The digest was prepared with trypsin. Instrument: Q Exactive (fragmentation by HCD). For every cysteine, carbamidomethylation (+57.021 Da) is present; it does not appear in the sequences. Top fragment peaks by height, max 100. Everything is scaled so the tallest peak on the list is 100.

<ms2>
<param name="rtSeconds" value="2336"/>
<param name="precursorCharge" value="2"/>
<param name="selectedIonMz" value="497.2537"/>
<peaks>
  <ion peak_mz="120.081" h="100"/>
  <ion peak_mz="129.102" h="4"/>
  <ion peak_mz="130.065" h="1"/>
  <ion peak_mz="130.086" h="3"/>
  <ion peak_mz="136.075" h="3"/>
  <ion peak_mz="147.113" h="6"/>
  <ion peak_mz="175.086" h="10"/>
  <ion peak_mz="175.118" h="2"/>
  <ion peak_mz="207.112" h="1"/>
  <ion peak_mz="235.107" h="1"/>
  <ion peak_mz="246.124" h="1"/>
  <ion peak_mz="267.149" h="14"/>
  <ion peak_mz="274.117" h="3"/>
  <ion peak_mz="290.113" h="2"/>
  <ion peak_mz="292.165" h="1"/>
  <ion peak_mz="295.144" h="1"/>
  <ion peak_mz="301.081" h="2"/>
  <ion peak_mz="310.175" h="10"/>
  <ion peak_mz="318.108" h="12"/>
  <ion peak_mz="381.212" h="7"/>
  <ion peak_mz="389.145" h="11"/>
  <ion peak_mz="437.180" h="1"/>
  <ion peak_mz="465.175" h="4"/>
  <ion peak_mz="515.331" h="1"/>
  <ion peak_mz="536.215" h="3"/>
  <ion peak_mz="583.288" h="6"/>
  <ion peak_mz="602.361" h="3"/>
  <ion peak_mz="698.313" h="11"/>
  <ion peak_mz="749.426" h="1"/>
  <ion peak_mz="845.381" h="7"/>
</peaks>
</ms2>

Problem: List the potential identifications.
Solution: EDFSNLIR
Posterior probability: 98%

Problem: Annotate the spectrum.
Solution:
120.08: immonium F
175.12: y1
207.11: FS-CO internal
235.11: FS internal
515.33: y4
602.36: y5
749.43: y6

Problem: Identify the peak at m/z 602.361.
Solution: The peak at m/z 602.361 comes from y5, that is, the last 5 residues (SNLIR), charge 1+.

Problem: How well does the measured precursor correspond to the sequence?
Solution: m/z (calc) = 497.2536; error = +0.1 ppm.

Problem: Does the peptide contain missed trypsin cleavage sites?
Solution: Count: 0.